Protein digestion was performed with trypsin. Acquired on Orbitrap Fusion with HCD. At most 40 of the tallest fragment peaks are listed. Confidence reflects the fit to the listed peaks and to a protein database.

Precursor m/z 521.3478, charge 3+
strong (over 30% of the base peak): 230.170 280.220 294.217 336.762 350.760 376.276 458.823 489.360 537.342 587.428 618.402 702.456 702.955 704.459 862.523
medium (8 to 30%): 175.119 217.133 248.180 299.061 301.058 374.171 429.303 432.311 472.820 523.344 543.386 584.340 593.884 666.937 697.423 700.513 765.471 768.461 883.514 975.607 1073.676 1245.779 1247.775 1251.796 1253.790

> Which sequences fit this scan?
* [+229.1629]-K[+229.1629]LPFEIK[+229.1629], probability 0.99

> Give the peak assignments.
* 230.17 = whole tag
* 862.52 = y5
* 294.22 = b1^2+
* 537.34 = b5^2+
* 376.28 = y1
* 350.76 = b2^2+
* 489.36 = y2
* 618.40 = y3
* 587.43 = b1
* 765.47 = y4
* 472.82 = b4^2+
* 975.61 = y6
* 700.51 = b2
* 374.17 = internal PFE
* 1073.68 = b5
* 593.88 = b6^2+

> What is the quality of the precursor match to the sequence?
The error is +0.2 ppm relative to the theoretical m/z of 521.3477.

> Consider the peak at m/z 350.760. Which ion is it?
m/z 350.760 is labelled b2^2+, which refers to the first 2 residues (KL), charge 2+.

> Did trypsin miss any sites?
1 skipped, after K1.